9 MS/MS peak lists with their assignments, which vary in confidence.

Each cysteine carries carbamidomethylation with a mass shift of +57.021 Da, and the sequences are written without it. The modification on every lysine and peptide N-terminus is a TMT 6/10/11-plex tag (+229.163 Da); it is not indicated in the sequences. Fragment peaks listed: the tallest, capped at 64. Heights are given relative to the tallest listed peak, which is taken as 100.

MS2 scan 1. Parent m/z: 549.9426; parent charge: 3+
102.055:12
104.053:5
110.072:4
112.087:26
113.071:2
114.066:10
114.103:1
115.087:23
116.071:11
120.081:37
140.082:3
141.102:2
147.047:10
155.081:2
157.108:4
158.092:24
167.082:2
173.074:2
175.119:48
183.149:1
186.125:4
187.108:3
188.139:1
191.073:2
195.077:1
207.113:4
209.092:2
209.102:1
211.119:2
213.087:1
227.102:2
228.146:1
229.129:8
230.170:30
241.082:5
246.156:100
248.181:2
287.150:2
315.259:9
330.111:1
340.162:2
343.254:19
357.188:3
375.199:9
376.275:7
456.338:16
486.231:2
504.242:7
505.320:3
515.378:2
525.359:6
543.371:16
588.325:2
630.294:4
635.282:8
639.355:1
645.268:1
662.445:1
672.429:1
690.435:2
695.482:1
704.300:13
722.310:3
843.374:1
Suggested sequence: LLSFRS(ph)MEEAR (confidence 0.85) / LLS(ph)FRSMEEAR (confidence 0.10)
These differ only in where the modification sits.
Mods: phosphorylation on S6
Formula: C65[13C]4H116N18[15N]O23PS
Protein: Zinc finger ZZ-type and EF-hand domain-containing protein 1 (ZZEF1, O43149)
Protein's organism: Homo sapiens
Observed mass: 1646.806 Da
Residues the ladder does not order: R5-S6
Peak annotations for the leading candidate:
246.156 → y2
175.119 → y1
120.081 → imm F
230.170 → intact tag
112.087 → imm R-NH3
158.092 → y1-NH3
343.254 → b1
543.371 → b3
456.338 → b2
704.300 → y6-H3PO4
102.055 → imm E
315.259 → a1
375.199 → y3
229.129 → y2-NH3
635.282 → y5
504.242 → y4
525.359 → b3-H2O
104.053 → imm M
157.108 → y1-H2O
357.188 → y3-H2O
690.435 → b4
486.231 → y4-H2O
588.325 → b8-H3PO4²⁺
515.378 → a3
228.146 → y2-H2O
662.445 → a4
672.429 → b4-H2O

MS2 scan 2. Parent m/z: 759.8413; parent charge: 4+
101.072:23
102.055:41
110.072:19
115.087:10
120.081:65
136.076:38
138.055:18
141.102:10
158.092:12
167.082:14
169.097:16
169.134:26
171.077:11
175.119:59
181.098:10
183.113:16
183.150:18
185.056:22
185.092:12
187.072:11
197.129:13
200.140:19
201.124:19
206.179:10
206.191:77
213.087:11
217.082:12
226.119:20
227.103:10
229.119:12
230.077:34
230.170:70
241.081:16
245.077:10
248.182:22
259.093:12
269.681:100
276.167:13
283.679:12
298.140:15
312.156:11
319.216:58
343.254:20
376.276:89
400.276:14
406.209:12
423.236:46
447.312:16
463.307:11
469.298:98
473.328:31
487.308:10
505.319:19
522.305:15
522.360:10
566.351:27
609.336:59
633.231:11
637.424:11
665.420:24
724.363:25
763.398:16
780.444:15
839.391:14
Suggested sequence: none found
Observed mass: 3035.336 Da

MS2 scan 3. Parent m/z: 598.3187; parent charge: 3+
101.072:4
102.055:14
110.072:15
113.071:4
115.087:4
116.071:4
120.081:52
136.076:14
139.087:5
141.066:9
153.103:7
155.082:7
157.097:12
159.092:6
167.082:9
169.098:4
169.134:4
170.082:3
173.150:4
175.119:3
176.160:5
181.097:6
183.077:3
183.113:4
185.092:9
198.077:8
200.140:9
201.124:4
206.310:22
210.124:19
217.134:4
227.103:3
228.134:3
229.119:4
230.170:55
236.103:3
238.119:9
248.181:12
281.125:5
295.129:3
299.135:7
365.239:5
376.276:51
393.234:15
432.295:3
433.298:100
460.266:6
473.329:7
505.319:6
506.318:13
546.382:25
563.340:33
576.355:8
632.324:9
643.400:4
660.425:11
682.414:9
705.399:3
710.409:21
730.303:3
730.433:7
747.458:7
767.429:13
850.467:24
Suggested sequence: no confident match
Observed mass: 1791.934 Da

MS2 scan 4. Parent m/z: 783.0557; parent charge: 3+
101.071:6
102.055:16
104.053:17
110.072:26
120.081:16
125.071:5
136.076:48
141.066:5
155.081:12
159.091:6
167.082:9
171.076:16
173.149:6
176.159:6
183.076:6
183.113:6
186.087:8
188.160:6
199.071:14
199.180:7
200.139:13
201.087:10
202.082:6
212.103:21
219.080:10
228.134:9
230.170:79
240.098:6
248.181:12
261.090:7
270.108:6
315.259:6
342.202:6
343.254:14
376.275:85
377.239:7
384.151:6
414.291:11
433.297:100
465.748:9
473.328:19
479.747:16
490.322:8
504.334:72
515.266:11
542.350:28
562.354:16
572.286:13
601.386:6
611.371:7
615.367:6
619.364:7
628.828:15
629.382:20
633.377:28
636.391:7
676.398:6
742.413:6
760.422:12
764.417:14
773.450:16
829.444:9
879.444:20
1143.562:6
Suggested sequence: IAQSMS(ph)EANLIDMEAGK with an M+1 precursor (confidence 0.98)
Mods: phosphorylation on S6
Formula: C90[13C]8H167N22[15N]2O35PS2
Protein: Metastasis-associated in colon cancer protein 1 (MACC1, Q6ZN28)
Protein's organism: Homo sapiens
Observed mass: 2346.145 Da (M+1 peak)
Residues the ladder does not order: S6-I11
Peak annotations:
433.297 → y2
376.275 → y1
230.170 → intact tag
504.334 → y3
542.350 → b3
633.377 → y4
629.382 → b4
879.444 → y6
104.053 → imm M
102.055 → imm E
343.254 → b1
764.417 → y5
200.139 → int(NL-CO)
760.422 → b5
414.291 → b2
201.087 → int(EA)
219.080 → int(SM)
228.134 → int(NL)
829.444 → b6-H3PO4
186.087 → int(AN)
611.371 → b4-H2O
261.090 → int(ME)
742.413 → b5-H2O
615.367 → y4-H2O
315.259 → a1
342.202 → int(LID)
183.076 → int(EA-H2O)
601.386 → a4
101.071 → imm Q
1143.562 → b9-H3PO4

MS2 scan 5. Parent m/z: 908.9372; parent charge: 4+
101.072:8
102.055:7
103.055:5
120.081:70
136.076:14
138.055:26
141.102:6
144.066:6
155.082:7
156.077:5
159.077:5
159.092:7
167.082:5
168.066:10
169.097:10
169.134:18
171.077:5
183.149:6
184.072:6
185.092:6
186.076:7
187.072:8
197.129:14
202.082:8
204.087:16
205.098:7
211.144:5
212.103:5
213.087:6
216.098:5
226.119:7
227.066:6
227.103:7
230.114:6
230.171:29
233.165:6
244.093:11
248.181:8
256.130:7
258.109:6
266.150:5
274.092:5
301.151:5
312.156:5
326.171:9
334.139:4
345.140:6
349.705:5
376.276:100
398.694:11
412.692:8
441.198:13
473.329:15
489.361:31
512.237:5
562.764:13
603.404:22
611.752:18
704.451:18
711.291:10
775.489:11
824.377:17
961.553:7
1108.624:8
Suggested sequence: not identified
Observed mass: 3631.720 Da

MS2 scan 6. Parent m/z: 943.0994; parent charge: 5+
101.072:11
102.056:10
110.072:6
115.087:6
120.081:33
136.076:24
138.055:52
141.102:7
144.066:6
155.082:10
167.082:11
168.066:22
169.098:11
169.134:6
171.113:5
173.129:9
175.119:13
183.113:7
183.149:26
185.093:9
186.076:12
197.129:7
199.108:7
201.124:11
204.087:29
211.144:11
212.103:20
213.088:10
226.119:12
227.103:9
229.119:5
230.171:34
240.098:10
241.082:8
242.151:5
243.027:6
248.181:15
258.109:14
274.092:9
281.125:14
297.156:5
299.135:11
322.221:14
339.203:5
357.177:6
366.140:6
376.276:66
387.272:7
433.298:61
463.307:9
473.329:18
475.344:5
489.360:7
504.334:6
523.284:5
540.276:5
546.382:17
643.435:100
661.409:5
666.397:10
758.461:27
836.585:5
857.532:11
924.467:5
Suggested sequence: unassigned
Observed mass: 4710.461 Da

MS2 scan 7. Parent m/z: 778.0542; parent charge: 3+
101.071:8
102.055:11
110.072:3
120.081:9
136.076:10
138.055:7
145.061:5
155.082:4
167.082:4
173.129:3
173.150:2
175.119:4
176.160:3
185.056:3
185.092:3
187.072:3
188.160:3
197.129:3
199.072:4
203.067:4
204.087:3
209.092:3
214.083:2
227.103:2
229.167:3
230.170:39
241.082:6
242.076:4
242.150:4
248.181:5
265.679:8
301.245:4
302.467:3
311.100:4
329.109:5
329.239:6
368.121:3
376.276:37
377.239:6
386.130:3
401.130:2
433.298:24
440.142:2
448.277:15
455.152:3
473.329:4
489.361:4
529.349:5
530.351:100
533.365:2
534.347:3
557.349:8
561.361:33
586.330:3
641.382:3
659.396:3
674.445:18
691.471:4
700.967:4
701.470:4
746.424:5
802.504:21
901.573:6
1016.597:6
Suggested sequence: FALLQVDSGSGS(ph)DSEPGK (confidence 0.35) / FALLQVDSGS(ph)GSDSEPGK (confidence 0.30) / FALLQVDS(ph)GSGSDSEPGK (confidence 0.30)
These differ only in where the modification sits.
Protein: G kinase-anchoring protein 1 (GKAP1, Q5VSY0)
Protein's organism: Homo sapiens
Observed mass: 2331.141 Da
Peak annotations for the leading candidate:
530.351 → y3
230.170 → intact tag
376.276 → y1
561.361 → b3
433.298 → y2
802.504 → b5
674.445 → b4
448.277 → b2
102.055 → imm E
120.081 → imm F
101.071 → imm Q
265.679 → y3²⁺
901.573 → b6
1016.597 → b7
377.239 → b1
746.424 → y5
145.061 → int(SG)
242.150 → int(LQ)
203.067 → int(DS)
155.082 → int(PG)
209.092 → int(EP-H2O)
185.056 → int(DS-H2O)
659.396 → y4
641.382 → y4-H2O
533.365 → a3
227.103 → int(EP)

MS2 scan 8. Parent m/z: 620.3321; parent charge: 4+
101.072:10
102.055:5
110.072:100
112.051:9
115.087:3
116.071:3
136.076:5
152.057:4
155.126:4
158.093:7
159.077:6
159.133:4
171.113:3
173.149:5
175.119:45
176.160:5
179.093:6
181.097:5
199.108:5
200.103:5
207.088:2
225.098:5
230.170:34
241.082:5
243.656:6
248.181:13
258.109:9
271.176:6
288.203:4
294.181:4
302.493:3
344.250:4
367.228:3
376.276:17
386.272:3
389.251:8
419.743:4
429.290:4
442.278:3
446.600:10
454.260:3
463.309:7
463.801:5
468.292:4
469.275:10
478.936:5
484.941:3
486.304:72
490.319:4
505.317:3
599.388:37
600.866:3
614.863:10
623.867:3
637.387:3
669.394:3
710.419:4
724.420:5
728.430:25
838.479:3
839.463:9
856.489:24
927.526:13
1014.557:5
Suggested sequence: no reliable match
Observed mass: 2477.299 Da

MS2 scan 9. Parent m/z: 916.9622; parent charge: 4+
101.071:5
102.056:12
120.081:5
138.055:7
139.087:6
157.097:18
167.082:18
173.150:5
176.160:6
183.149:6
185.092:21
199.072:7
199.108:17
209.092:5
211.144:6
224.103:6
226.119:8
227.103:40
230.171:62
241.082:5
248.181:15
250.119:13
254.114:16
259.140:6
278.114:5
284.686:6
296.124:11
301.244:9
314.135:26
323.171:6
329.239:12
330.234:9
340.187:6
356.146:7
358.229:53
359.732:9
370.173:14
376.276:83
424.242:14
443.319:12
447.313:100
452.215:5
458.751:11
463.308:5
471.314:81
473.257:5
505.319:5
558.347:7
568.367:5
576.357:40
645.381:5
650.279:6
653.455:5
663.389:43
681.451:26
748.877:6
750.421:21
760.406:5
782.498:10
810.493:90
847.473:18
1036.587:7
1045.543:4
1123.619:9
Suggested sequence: unassigned
Observed mass: 3663.820 Da

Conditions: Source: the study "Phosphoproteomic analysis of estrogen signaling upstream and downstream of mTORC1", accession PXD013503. Sample organism: Homo sapiens. Data were collected on Q Exactive.